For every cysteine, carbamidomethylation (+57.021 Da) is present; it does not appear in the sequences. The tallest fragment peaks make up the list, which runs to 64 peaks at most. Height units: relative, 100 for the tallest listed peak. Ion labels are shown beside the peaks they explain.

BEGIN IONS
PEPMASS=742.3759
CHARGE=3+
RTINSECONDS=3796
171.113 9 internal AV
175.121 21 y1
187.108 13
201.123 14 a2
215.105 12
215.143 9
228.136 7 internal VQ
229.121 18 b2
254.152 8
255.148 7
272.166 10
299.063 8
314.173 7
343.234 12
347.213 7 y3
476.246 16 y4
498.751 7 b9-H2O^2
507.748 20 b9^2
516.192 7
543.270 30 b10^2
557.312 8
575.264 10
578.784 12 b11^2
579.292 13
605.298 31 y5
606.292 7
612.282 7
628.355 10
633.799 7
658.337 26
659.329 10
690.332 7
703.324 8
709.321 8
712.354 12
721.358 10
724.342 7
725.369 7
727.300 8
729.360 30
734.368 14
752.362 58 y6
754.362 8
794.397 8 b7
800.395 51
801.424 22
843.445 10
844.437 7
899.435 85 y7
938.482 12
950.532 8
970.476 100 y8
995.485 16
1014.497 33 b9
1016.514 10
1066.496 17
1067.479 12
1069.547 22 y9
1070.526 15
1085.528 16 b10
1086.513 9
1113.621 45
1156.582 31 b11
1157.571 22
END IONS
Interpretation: (+27.99)-TVQPKPDYGAAVAFFEETAR (prob. 55%) or T(+27.99)VQPKPDYGAAVAFFEETAR (prob. 10%)
Neutral mass: 2224.106 Da

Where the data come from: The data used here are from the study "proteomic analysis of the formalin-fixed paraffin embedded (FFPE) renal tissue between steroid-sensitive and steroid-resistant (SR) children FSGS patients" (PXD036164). Sample organism: Homo sapiens. Conditions of this sample: material: kidney biopsy, formalin-fixed paraffin-embedded; clinical group: focal segmental glomerulosclerosis (children). Proteins were subjected to digestion with trypsin. The spectra come from Q Exactive HF, and fragmentation was by HCD.